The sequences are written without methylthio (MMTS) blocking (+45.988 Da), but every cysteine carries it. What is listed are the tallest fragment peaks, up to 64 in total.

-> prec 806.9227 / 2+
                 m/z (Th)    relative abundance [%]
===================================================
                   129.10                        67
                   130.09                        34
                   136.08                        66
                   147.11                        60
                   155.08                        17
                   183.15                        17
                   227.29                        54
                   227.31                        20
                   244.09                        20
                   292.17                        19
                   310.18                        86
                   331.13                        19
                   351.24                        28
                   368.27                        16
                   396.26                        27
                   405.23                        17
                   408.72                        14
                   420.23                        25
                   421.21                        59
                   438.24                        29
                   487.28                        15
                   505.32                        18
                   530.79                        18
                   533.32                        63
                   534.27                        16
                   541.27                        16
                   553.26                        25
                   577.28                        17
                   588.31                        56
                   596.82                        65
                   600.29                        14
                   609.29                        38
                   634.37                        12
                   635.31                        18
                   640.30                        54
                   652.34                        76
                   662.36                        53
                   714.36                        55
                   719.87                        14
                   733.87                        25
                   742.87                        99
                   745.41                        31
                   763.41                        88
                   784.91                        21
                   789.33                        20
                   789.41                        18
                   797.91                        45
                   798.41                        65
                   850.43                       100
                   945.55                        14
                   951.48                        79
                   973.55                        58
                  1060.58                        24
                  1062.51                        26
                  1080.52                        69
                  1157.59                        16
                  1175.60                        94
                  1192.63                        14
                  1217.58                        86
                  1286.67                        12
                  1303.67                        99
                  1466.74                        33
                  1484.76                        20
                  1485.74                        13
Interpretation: KGPLHETPISDQYK (prob. 99%)
Elemental formula: C72H113N19O23
Theoretical neutral mass: 1611.8257 Da
Precursor error: +3.2 ppm
Intensity explained: 85%
Cleavages seen: 11 of 13
Precursor neutral mass: 1611.831 Da
Residues whose order the peaks leave open: P3-L4, P8-I9
Peak labels: 850.43 is y(7), 1303.67 is b(12), 742.87 is y(13)++, 1175.60 is b(11), 763.41 is b(7), 310.18 is y(2), 1217.58 is y(10), 951.48 is y(8), 652.34 is b(12)++, 1080.52 is y(9), 129.10 is y(1)-H2O, 136.08 is Y immonium, 798.41 is precursor-NH3++, 533.32 is b(5), 147.11 is y(1), 421.21 is y(3)-NH3, 973.55 is b(9), 588.31 is b(11)++, 714.36 is y(12)++, 640.30 is y(5), 662.36 is b(6), 797.91 is precursor-H2O++, 609.29 is y(10)++, 130.09 is y(1)-NH3, 1466.74 is b(13), 745.41 is b(7)-H2O, 438.24 is y(3), 396.26 is b(4), 1062.51 is y(9)-H2O, 553.26 is y(4), 733.87 is b(13)++, 420.23 is y(3)-H2O, 1060.58 is b(10), 244.09 is int. DQ, 331.13 is int. SDQ, 292.17 is y(2)-H2O, 530.79 is b(10)++, 505.32 is a(5), 155.08 is int. GP, 405.23 is int. GPLH, 368.27 is a(4), 1157.59 is b(11)-H2O, 541.27 is int. PISDQ, 487.28 is b(9)++, 600.29 is y(10)-H2O++, 945.55 is a(9), 634.37 is a(6)

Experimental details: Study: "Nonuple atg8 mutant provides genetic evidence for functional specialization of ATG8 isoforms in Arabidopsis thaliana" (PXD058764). organism=Arabidopsis thaliana. Experimental condition: strain: Col-0; material: seedlings, 7-day-old; extract: streptavidin pull-down of biotinylated proteins, on-bead trypsin digest. The protease used was trypsin. Precursors were fragmented using HCD; instrument: Orbitrap Exploris 480.